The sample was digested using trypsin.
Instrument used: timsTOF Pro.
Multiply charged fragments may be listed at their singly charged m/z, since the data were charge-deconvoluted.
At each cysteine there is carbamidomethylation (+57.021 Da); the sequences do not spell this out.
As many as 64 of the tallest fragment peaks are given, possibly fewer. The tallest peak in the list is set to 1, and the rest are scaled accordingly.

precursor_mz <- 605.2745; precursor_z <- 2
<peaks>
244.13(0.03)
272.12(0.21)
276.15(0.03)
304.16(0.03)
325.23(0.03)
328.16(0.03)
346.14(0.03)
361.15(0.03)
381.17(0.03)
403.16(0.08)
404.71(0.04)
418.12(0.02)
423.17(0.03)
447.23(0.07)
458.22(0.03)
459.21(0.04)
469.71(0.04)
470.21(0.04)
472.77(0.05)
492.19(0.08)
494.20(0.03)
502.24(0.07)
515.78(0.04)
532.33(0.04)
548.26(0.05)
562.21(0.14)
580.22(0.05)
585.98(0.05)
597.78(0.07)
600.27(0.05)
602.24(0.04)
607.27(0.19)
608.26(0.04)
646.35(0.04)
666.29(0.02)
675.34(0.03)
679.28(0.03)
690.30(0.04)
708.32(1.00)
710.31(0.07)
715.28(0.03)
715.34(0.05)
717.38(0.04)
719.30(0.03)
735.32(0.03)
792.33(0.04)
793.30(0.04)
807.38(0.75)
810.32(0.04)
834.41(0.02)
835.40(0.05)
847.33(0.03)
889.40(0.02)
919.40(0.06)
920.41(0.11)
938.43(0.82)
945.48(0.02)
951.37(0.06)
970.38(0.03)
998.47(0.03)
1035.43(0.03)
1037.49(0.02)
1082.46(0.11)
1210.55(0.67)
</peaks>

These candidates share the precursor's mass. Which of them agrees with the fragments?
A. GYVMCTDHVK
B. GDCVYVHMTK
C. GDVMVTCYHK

Best fit: C

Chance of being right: 99%
Ions assigned: y5 = 708.32, y7 = 938.43, y6 = 807.38, b3 = 272.12, y4 = 607.27, internal-TCYH = 562.21, y7-H2O = 920.41, internal-MVTC = 492.19, b4 = 403.16, b5 = 502.24, y3 = 447.23, y7^2 isotope = 470.21, y5-H2O = 690.30, y7^2 = 469.71, a3 = 244.13, y5-NH3^2 = 346.14, y8 = 1037.49